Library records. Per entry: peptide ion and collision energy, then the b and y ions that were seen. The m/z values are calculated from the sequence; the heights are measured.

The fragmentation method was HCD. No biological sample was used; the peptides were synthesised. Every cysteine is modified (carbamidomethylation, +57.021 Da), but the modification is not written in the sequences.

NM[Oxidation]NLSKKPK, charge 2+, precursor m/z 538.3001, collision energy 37
```
147.11: 200 "y1"
244.17: 999 "y2"
262.09: 539 "b2"
350.74: 20 "y6++"
372.26: 270 "y3"
376.13: 200 "b3"
407.76: 60 "y7++"
416.72: 10 "b7++"
481.28: 130 "y8++"
489.21: 70 "b4"
500.36: 70 "y4"
576.24: 20 "b5"
587.39: 340 "y5"
700.47: 160 "y6"
814.51: 290 "y7"
832.43: 70 "b7"
```

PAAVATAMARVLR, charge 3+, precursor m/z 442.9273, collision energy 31
```
169.10: 200 "b2"
175.12: 110 "y1"
240.13: 130 "b3"
288.20: 20 "y2"
339.20: 30 "b4"
387.27: 10 "y3"
408.75: 20 "y7++"
459.27: 80 "y8++"
494.79: 330 "y9++"
544.32: 280 "y10++"
579.84: 919 "y11++"
615.36: 999 "y12++"
917.53: 10 "y8"
```

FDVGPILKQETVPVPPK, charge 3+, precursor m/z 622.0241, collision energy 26
```
147.11: 20 "y1"
244.17: 50 "y2"
263.10: 529 "b2"
269.17: 110 "y5++"
341.22: 729 "y3"
362.17: 100 "b3"
419.19: 80 "b4"
537.34: 370 "y5"
561.83: 70 "y10++"
564.31: 20 "b10++"
614.83: 50 "b11++"
618.37: 60 "y11++"
629.33: 30 "b6"
636.41: 50 "y6"
664.37: 20 "b12++"
674.91: 20 "y12++"
723.44: 490 "y13++"
737.46: 90 "y7"
742.41: 40 "b7"
751.95: 999 "y14++"
801.48: 939 "y15++"
859.00: 390 "y16++"
866.50: 60 "y8"
994.56: 80 "y9"
1122.65: 40 "y10"
1127.61: 20 "b10"
1228.66: 30 "b11"
1327.73: 30 "b12"
```

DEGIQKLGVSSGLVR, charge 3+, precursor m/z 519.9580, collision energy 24
```
175.12: 20 "y1"
245.08: 350 "b2"
266.17: 30 "y5++"
274.19: 30 "y2"
302.10: 220 "b3"
309.68: 80 "y6++"
359.22: 10 "y7++"
387.27: 30 "y3"
415.18: 80 "b4"
421.22: 30 "b8++"
444.29: 200 "y4"
470.76: 20 "b9++"
508.32: 90 "y10++"
531.32: 200 "y5"
543.24: 30 "b5"
572.35: 310 "y11++"
618.36: 420 "y6"
628.89: 80 "y12++"
657.40: 999 "y13++"
671.34: 20 "b6"
717.43: 40 "y7"
774.45: 130 "y8"
784.42: 20 "b7"
841.44: 120 "b8"
887.53: 50 "y9"
940.51: 50 "b9"
```

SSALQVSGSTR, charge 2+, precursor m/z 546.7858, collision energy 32
```
175.07: 70 "b2"
175.12: 40 "y1"
246.11: 410 "b3"
254.13: 20 "y5++"
276.17: 20 "y2"
359.19: 190 "b4"
363.20: 30 "y3"
367.69: 30 "y7++"
420.22: 210 "y4"
424.24: 40 "y8++"
487.25: 60 "b5"
507.25: 909 "y5"
586.32: 40 "b6"
606.32: 999 "y6"
734.38: 999 "y7"
847.46: 280 "y8"
918.50: 120 "y9"
```

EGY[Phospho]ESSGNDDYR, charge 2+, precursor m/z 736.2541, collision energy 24
```
175.12: 140 "y1"
187.07: 20 "b2"
338.18: 410 "y2"
430.10: 180 "b3"
453.21: 170 "y3"
559.14: 150 "b4"
568.24: 220 "y4"
643.22: 90 "y10++"
646.18: 70 "b5"
671.73: 80 "y11++"
682.28: 220 "y5"
733.21: 30 "b6"
739.30: 919 "y6"
826.33: 799 "y7"
913.36: 999 "y8"
1042.41: 400 "y9"
1134.33: 120 "b10"
```

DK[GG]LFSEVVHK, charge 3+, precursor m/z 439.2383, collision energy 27
```
147.11: 180 "y1"
192.12: 40 "y3++"
241.66: 200 "y4++"
284.17: 669 "y2"
306.18: 60 "y5++"
349.70: 390 "y6++"
353.18: 20 "b5++"
358.17: 460 "b2"
383.24: 679 "y3"
417.70: 10 "b6++"
423.23: 400 "y7++"
471.26: 859 "b3"
479.77: 420 "y8++"
482.31: 699 "y4"
585.30: 10 "b9++"
600.84: 50 "y9++"
611.35: 390 "y5"
618.32: 150 "b4"
698.38: 999 "y6"
705.36: 60 "b5"
834.40: 90 "b6"
845.45: 290 "y7"
933.47: 20 "b7"
958.54: 100 "y8"
```

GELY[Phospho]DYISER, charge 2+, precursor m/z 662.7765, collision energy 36
```
175.12: 490 "y1"
187.07: 470 "b2"
300.16: 110 "b3"
304.16: 100 "y2"
391.19: 929 "y3"
504.28: 490 "y4"
543.19: 40 "b4"
569.74: 80 "y8++"
667.34: 809 "y5"
782.37: 839 "y6"
1025.40: 999 "y7"
1138.48: 290 "y8"
```

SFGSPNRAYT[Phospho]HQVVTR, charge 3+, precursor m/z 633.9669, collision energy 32
```
175.12: 160 "y1"
235.11: 450 "b2"
292.13: 260 "b3"
370.21: 150 "y6++"
375.24: 150 "y3"
379.16: 50 "b4"
474.30: 380 "y4"
602.36: 460 "y5"
739.42: 160 "y6"
746.36: 90 "b7"
761.37: 350 "y12++"
804.89: 90 "y13++"
817.40: 70 "b8"
833.40: 999 "y14++"
980.46: 100 "b9"
```

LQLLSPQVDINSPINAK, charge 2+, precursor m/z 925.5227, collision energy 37
```
147.11: 30 "y1"
218.15: 30 "y2"
242.15: 999 "b2"
332.19: 130 "y3"
355.23: 360 "b3"
445.28: 20 "y4"
468.32: 10 "b4"
542.33: 300 "y5"
555.35: 10 "b5"
629.36: 140 "y6"
648.35: 20 "y12++"
743.40: 120 "y7"
856.49: 80 "y8"
971.52: 90 "y9"
1070.58: 60 "y10"
1198.64: 20 "y11"
1295.70: 130 "y12"
1382.73: 50 "y13"
1495.81: 20 "y14"
```

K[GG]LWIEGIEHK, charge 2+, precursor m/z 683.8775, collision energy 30
```
147.11: 40 "y1"
284.17: 180 "y2"
356.23: 290 "b2"
413.21: 90 "y3"
526.30: 20 "y4"
542.31: 260 "b3"
562.81: 10 "y9++"
583.32: 210 "y5"
610.82: 30 "b9++"
655.39: 160 "b4"
712.36: 290 "y6"
784.44: 50 "b5"
825.45: 330 "y7"
841.46: 20 "b6"
954.54: 40 "b7"
1011.53: 999 "y8"
1083.58: 70 "b8"
1124.61: 130 "y9"
1220.64: 20 "b9"
```